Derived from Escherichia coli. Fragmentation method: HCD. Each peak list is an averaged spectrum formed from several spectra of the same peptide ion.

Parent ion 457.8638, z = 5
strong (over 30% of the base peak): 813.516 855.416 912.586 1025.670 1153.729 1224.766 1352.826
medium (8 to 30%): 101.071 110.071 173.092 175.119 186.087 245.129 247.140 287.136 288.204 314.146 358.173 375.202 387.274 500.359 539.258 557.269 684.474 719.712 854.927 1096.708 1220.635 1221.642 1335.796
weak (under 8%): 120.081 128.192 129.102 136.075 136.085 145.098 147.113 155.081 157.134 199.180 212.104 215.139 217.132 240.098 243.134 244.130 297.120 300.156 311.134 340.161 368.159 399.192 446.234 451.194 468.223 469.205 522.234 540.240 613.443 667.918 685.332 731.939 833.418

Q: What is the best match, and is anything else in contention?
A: TTLLM(+15.99)ATGQQAGALVEALLVLR (confident, 99%)

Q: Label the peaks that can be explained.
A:
- immonium Q, 101.071
- int. AT-CO, 145.098
- int. AT-H2O, 155.081
- int. AT, 173.092
- y1, 175.119
- int. GQ, 186.087
- int. TL, 215.139
- int. TGQ, 287.136
- y2, 288.204
- int. VEA, 300.156
- int. GQQ, 314.146
- int. ATGQ, 358.173
- y3, 387.274
- y4, 500.359
- y5, 613.443
- y13-H2O^2, 667.918
- y6, 684.474
- y14-H2O^2, 731.939
- y7, 813.516
- y8, 912.586
- y9, 1025.670
- y10, 1096.708
- y11, 1153.729
- y12, 1224.766
- y13-NH3, 1335.796
- y13, 1352.826

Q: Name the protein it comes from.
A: Bifunctional chorismate mutase/prephenate dehydratase (pheA, P0A9J8), residues 298 to 319.

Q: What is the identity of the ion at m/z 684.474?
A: m/z 684.474 is identified as y6, representing the last 6 residues (ALLVLR), charge 1+.

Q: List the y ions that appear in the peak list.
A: y1, y2, y3, y4, y5, y6, y7, y8, y9, y10, y11, y12 and y13.